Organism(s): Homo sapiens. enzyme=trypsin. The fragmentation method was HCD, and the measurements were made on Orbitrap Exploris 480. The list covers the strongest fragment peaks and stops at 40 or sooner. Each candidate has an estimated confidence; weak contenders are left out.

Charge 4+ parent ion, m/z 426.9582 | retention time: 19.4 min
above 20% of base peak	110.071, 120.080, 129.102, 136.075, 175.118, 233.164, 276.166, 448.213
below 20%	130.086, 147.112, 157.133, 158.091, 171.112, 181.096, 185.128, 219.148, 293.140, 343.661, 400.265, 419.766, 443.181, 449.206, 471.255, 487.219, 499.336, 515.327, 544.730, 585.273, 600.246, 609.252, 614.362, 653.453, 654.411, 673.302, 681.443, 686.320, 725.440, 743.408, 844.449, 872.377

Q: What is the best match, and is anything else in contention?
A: VFLKEDTGETHGDTR (prob. 0.99)

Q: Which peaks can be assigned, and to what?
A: 175.12 is y1; 276.17 is y2; 448.21 is y4; 585.27 is y5; 293.14 is y5²⁺; 686.32 is y6; 343.66 is y6²⁺; 872.38 is y8; 487.22 is y9²⁺; 544.73 is y10²⁺; 609.25 is y11²⁺; 673.30 is y12²⁺; 449.21 is y12³⁺; 158.09 is y1-NH3; 600.25 is y11-H2O²⁺; 219.15 is a2; 110.07 is imm(H); 120.08 is imm(F)